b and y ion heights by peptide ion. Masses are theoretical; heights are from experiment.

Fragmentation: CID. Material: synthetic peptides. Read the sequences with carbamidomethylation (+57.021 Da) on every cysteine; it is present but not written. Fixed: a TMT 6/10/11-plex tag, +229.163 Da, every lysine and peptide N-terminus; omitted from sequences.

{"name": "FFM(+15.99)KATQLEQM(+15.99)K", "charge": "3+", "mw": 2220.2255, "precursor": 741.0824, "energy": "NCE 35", "ms2": {"326.189": [3, "y3^2"], "376.276": [22, "y1"], "377.239": [8, "b1"], "390.710": [3, "y4^2"], "447.252": [2, "y5^2"], "514.804": [6, "b4^2"], "523.311": [9, "y2"], "524.307": [10, "b2"], "550.322": [9, "b5^2"], "561.805": [1, "y7^2"], "600.846": [17, "b6^2"], "651.370": [20, "y3"], "664.875": [17, "b7^2"], "671.342": [2, "b3"], "721.418": [100, "b8^2"], "775.952": [3, "y9^2"], "780.412": [14, "y4"], "785.939": [41, "b9^2"], "849.470": [2, "y10^2"], "849.968": [19, "b10^2"], "893.496": [14, "y5"], "923.004": [6, "y11^2"], "923.486": [27, "b11^2"], "1021.555": [1, "y6"], "1099.637": [2, "b5"], "1122.603": [7, "y7"], "1328.744": [4, "b7"]}}

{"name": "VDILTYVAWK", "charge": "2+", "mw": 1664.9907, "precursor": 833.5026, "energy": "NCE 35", "ms2": {"329.239": [16, "b1"], "376.276": [47, "y1"], "444.266": [100, "b2"], "498.789": [1, "y6^2"], "555.331": [9, "y7^2"], "557.350": [40, "b3"], "562.355": [63, "y2"], "611.873": [4, "y8^2"], "633.392": [71, "y3"], "669.387": [13, "y9^2"], "670.434": [44, "b4"], "732.461": [47, "y4"], "771.481": [36, "b5"], "895.524": [33, "y5"], "934.545": [28, "b6"], "996.572": [49, "y6"], "1033.613": [45, "b7"], "1104.650": [43, "b8"], "1109.656": [35, "y7"], "1222.740": [47, "y8"], "1290.729": [14, "b9"], "1337.767": [24, "y9"]}}

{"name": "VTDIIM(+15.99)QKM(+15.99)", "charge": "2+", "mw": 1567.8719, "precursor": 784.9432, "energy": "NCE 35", "ms2": {"329.239": [14, "b1"], "545.313": [100, "b3"], "658.397": [29, "b4"], "702.420": [100, "b8^2"], "771.481": [14, "b5"], "1024.573": [43, "y6"], "1240.648": [14, "y8"]}}